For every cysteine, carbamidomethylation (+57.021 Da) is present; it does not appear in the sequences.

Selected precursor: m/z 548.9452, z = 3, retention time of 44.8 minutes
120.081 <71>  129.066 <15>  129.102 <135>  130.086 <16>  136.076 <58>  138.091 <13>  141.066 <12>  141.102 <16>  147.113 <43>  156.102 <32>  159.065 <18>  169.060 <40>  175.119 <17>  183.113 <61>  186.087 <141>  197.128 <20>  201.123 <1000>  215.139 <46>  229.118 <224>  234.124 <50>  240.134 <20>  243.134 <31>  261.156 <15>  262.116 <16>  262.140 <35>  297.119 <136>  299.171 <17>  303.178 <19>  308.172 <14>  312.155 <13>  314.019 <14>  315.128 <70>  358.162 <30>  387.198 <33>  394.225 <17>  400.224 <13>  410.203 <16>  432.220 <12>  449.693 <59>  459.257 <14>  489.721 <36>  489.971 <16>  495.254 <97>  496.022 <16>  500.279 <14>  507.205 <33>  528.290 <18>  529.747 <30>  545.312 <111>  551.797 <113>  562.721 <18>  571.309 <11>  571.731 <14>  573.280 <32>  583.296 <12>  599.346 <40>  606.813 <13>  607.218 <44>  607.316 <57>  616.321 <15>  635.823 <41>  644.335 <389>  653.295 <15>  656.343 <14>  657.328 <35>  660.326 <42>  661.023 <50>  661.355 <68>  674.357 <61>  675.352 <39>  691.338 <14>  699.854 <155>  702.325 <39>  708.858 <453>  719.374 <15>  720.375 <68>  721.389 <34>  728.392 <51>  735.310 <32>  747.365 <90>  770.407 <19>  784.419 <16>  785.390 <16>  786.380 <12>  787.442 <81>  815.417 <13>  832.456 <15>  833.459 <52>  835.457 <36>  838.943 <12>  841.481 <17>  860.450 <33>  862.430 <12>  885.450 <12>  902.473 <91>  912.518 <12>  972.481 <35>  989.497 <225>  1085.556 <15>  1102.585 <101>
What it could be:
1) DLEGQLSDLEQRLE - 0.90
Chemical formula: C68H113N19O28 | Calculated monoisotopic mass: 1643.8002 Da | Precursor mass error: +8.2 ppm | Share of listed intensity explained: 61% | Cleavages seen: 8 of 13 | Source protein: Homer protein homolog 1 (HOMER1, Q86YM7) | Position in protein: 300-313 | Organism: Homo sapiens | Order taken from the database: D1-L2, G4-Q5, Q11-E14
Assignments:
545.312: y4
674.357: y5
787.442: y6
394.225: y6(2+)
902.473: y7
989.497: y8
495.254: y8(2+)
1102.585: y9
551.797: y9(2+)
644.335: y11(2+)
708.858: y12(2+)
229.118: b2
358.162: b3
243.134: y2-H2O
400.224: y3-NH3
528.290: y4-NH3
656.343: y5-H2O
657.328: y5-NH3
770.407: y6-NH3
885.450: y7-NH3
972.481: y8-NH3
1085.556: y9-NH3
606.813: y10-H2O(2+)
607.316: y10-NH3(2+)
635.823: y11-NH3(2+)
699.854: y12-H2O(2+)
201.123: a2
186.087: GQ internal

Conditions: This one is from Homo sapiens. Fragmentation used: HCD.